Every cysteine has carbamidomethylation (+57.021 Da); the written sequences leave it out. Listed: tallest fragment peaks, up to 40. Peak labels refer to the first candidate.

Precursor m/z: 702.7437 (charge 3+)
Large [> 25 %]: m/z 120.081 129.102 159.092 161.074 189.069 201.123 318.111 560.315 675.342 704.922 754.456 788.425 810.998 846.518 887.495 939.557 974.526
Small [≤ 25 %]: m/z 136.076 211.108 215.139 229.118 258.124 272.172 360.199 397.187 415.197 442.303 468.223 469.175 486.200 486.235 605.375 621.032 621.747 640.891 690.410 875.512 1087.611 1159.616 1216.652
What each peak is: 129.102 -> y1-H2O+ | 159.092 -> imm W | 201.123 -> a2+ | 211.108 -> b2-H2O+ | 229.118 -> b2+ | 258.124 -> int WA | 397.187 -> b3-H2O+ | 415.197 -> b3+ | 468.223 -> b4-H2O+ | 486.235 -> b4+ | 605.375 -> y11++ | 640.891 -> y12++ | 704.922 -> y13++ | 754.456 -> y14++ | 810.998 -> y15++ | 846.518 -> y16++ | 939.557 -> y17++
Best match: EVWALVQAGIRDGVVRPLK (prob. 90%)
Mods: none
Calculated mass: 2105.2109 Da
Precursor error: -0.8 ppm
Backbone bonds with an ion: 7 of 18
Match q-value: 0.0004
Protein match: Fatty acid synthase (FASN, P49327)
Location: 1809-1827
Organism: Homo sapiens

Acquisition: Sample organism: Homo sapiens. Proteins were subjected to digestion with trypsin. Fragmentation was done with HCD.